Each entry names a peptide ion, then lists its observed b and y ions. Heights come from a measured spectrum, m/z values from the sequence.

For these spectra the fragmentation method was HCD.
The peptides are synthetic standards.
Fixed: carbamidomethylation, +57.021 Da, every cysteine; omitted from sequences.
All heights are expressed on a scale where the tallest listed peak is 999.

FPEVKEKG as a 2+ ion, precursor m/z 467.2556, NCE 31
m_z=204.134 | height=70 | id=y2
m_z=245.128 | height=40 | id=b2
m_z=333.177 | height=40 | id=y3
m_z=374.171 | height=40 | id=b3
m_z=393.721 | height=999 | id=y7^2
m_z=429.740 | height=20 | id=b7^2
m_z=461.272 | height=90 | id=y4
m_z=560.340 | height=190 | id=y5
m_z=689.383 | height=220 | id=y6
m_z=786.436 | height=200 | id=y7

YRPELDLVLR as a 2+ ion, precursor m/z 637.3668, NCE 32
m_z=175.119 | height=450 | id=y1
m_z=288.203 | height=160 | id=y2
m_z=320.172 | height=420 | id=b2
m_z=444.235 | height=40 | id=b7^2
m_z=477.785 | height=220 | id=y8^2
m_z=493.769 | height=20 | id=b8^2
m_z=500.355 | height=529 | id=y4
m_z=546.267 | height=90 | id=b4
m_z=555.835 | height=50 | id=y9^2
m_z=615.382 | height=60 | id=y5
m_z=728.466 | height=160 | id=y6
m_z=774.378 | height=539 | id=b6
m_z=857.509 | height=40 | id=y7
m_z=887.462 | height=150 | id=b7
m_z=954.562 | height=999 | id=y8
m_z=986.531 | height=210 | id=b8
m_z=1099.615 | height=180 | id=b9

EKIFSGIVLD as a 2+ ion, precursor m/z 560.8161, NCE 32
m_z=134.045 | height=190 | id=y1
m_z=247.129 | height=999 | id=y2
m_z=258.145 | height=150 | id=b2
m_z=346.197 | height=70 | id=y3
m_z=371.229 | height=140 | id=b3
m_z=518.297 | height=220 | id=b4
m_z=662.351 | height=200 | id=b6
m_z=775.435 | height=709 | id=b7
m_z=874.503 | height=809 | id=b8

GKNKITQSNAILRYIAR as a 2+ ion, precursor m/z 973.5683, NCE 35
m_z=175.119 | height=999 | id=y1
m_z=186.124 | height=425 | id=b2
m_z=246.156 | height=159 | id=y2
m_z=300.167 | height=298 | id=b3
m_z=359.240 | height=128 | id=y3
m_z=428.262 | height=478 | id=b4
m_z=522.303 | height=308 | id=y4
m_z=541.346 | height=457 | id=b5
m_z=642.393 | height=170 | id=b6
m_z=652.875 | height=64 | id=y11^2
m_z=703.399 | height=191 | id=y12^2
m_z=712.920 | height=74 | id=b13^2
m_z=759.941 | height=181 | id=y13^2
m_z=770.452 | height=117 | id=b7
m_z=791.489 | height=42 | id=y6
m_z=794.452 | height=53 | id=b14^2
m_z=823.989 | height=308 | id=y14^2
m_z=850.994 | height=106 | id=b15^2
m_z=857.484 | height=85 | id=b8
m_z=881.010 | height=383 | id=y15^2
m_z=886.513 | height=159 | id=b16^2
m_z=904.573 | height=42 | id=y7
m_z=945.058 | height=117 | id=y16^2
m_z=975.610 | height=106 | id=y8
m_z=1089.653 | height=85 | id=y9
m_z=1155.648 | height=96 | id=b11
m_z=1176.685 | height=117 | id=y10
m_z=1268.732 | height=64 | id=b12
m_z=1304.743 | height=74 | id=y11
m_z=1405.791 | height=244 | id=y12
m_z=1424.833 | height=64 | id=b13
m_z=1518.875 | height=85 | id=y13
m_z=1700.981 | height=53 | id=b15
m_z=1772.018 | height=128 | id=b16

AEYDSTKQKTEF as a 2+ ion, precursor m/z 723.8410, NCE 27
m_z=166.086 | height=70 | id=y1
m_z=201.087 | height=589 | id=b2
m_z=295.129 | height=70 | id=y2
m_z=364.150 | height=90 | id=b3
m_z=396.177 | height=100 | id=y3
m_z=479.177 | height=150 | id=b4
m_z=484.756 | height=90 | id=y8^2
m_z=524.271 | height=180 | id=y4
m_z=526.256 | height=40 | id=b9^2
m_z=542.269 | height=110 | id=y9^2
m_z=566.209 | height=60 | id=b5
m_z=576.780 | height=250 | id=b10^2
m_z=623.801 | height=999 | id=y10^2
m_z=641.302 | height=779 | id=b11^2
m_z=652.330 | height=160 | id=y5
m_z=667.257 | height=50 | id=b6
m_z=688.322 | height=160 | id=y11^2
m_z=780.425 | height=170 | id=y6
m_z=795.352 | height=80 | id=b7
m_z=881.473 | height=150 | id=y7
m_z=923.411 | height=180 | id=b8
m_z=968.505 | height=260 | id=y8
m_z=1051.505 | height=290 | id=b9
m_z=1083.532 | height=310 | id=y9
m_z=1152.553 | height=140 | id=b10
m_z=1246.595 | height=270 | id=y10
m_z=1281.596 | height=20 | id=b11

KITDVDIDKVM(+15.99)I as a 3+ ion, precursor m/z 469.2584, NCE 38
m_z=132.102 | height=240 | id=y1
m_z=242.186 | height=222 | id=b2
m_z=279.137 | height=407 | id=y2
m_z=343.234 | height=148 | id=b3
m_z=378.206 | height=148 | id=y3
m_z=458.261 | height=999 | id=b4
m_z=506.301 | height=185 | id=y4
m_z=557.329 | height=592 | id=b5
m_z=621.328 | height=518 | id=y5
m_z=672.356 | height=592 | id=b6
m_z=734.412 | height=37 | id=y6
m_z=785.440 | height=92 | id=b7
m_z=900.467 | height=74 | id=b8

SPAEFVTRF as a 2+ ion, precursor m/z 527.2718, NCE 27
m_z=166.086 | height=140 | id=y1
m_z=185.092 | height=430 | id=b2
m_z=256.129 | height=320 | id=b3
m_z=322.187 | height=70 | id=y2
m_z=335.190 | height=20 | id=y5^2
m_z=385.172 | height=360 | id=b4
m_z=423.235 | height=230 | id=y3
m_z=435.229 | height=20 | id=y7^2
m_z=444.732 | height=260 | id=b8^2
m_z=483.756 | height=889 | id=y8^2
m_z=522.303 | height=430 | id=y4
m_z=532.240 | height=110 | id=b5
m_z=631.309 | height=60 | id=b6
m_z=669.372 | height=999 | id=y5
m_z=732.356 | height=10 | id=b7
m_z=798.414 | height=729 | id=y6
m_z=869.452 | height=919 | id=y7
m_z=888.457 | height=60 | id=b8
m_z=966.504 | height=50 | id=y8

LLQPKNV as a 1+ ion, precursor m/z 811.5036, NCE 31
m_z=227.175 | height=70 | id=b2
m_z=232.129 | height=70 | id=y2
m_z=355.234 | height=80 | id=b3
m_z=360.224 | height=120 | id=y3
m_z=452.287 | height=10 | id=b4
m_z=457.277 | height=999 | id=y4
m_z=585.336 | height=40 | id=y5
m_z=694.425 | height=60 | id=b6
m_z=698.420 | height=20 | id=y6

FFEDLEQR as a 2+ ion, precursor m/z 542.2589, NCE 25
m_z=175.119 | height=50 | id=y1
m_z=295.144 | height=559 | id=b2
m_z=303.178 | height=130 | id=y2
m_z=395.190 | height=10 | id=y6^2
m_z=424.187 | height=80 | id=b3
m_z=432.220 | height=160 | id=y3
m_z=468.725 | height=130 | id=y7^2
m_z=539.214 | height=50 | id=b4
m_z=545.304 | height=160 | id=y4
m_z=652.298 | height=20 | id=b5
m_z=660.331 | height=350 | id=y5
m_z=789.374 | height=999 | id=y6
m_z=936.442 | height=170 | id=y7

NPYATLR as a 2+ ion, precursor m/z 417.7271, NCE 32
m_z=175.119 | height=290 | id=y1
m_z=212.103 | height=30 | id=b2
m_z=288.203 | height=80 | id=y2
m_z=360.706 | height=160 | id=y6^2
m_z=375.166 | height=30 | id=b3
m_z=389.251 | height=360 | id=y3
m_z=460.288 | height=999 | id=y4
m_z=623.351 | height=500 | id=y5
m_z=720.404 | height=60 | id=y6

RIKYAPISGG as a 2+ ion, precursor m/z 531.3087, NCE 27
m_z=133.061 | height=60 | id=y2
m_z=220.093 | height=350 | id=y3
m_z=270.192 | height=30 | id=b2
m_z=316.698 | height=20 | id=b5^2
m_z=333.177 | height=10 | id=y4
m_z=365.224 | height=210 | id=b6^2
m_z=398.287 | height=60 | id=b3
m_z=421.766 | height=999 | id=b7^2
m_z=430.230 | height=260 | id=y5
m_z=465.282 | height=490 | id=b8^2
m_z=493.793 | height=200 | id=b9^2
m_z=501.267 | height=60 | id=y6
m_z=561.351 | height=70 | id=b4
m_z=632.388 | height=350 | id=b5
m_z=729.441 | height=20 | id=b6
m_z=842.525 | height=300 | id=b7
m_z=929.557 | height=20 | id=b8